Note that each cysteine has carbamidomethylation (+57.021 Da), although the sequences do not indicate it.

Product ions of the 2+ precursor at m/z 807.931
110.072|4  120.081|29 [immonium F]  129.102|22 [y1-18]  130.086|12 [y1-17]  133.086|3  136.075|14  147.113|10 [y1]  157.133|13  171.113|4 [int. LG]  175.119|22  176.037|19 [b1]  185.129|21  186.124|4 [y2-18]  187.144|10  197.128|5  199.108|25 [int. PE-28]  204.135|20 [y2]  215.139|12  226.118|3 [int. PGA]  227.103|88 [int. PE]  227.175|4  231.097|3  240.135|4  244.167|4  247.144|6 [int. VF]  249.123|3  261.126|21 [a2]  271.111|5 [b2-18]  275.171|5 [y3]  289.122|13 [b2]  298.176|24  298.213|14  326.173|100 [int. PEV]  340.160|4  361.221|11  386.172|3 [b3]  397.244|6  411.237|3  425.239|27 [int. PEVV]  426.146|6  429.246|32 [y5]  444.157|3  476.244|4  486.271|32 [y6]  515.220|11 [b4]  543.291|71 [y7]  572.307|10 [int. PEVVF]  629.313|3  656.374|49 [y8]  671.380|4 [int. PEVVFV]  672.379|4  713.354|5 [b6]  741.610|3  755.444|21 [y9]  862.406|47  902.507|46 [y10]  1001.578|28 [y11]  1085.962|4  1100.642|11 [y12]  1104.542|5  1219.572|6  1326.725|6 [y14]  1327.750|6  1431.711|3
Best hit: (+27.99)-M(+15.99)IPEVVFVLGGPGAGK
Match probability: 0.90
Other possibilities: n/a
Mods: formylation on the N-terminus and oxidation on M1
Elemental formula: C74H119N17O21S
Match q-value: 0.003
Protein match: UMP-CMP kinase (SFRICE_026611, A0A2H1V246)
Residues: 1-16
Precursor neutral mass: 1613.847 Da
Order not shown by the fragments: P12-G13

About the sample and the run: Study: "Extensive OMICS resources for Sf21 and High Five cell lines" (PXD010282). Organisms in this study: Spodoptera frugiperda and Trichoplusia ni. Experimental condition: strain: Sf21; material: cells; extract: tryptic peptides, high pH reversed-phase prefractionated; method: MaxQuant Andromeda peak list, HCD FTMS. Proteolysis was carried out with trypsin. Where isotope peaks gave a fragment's charge, it was converted to its singly charged m/z.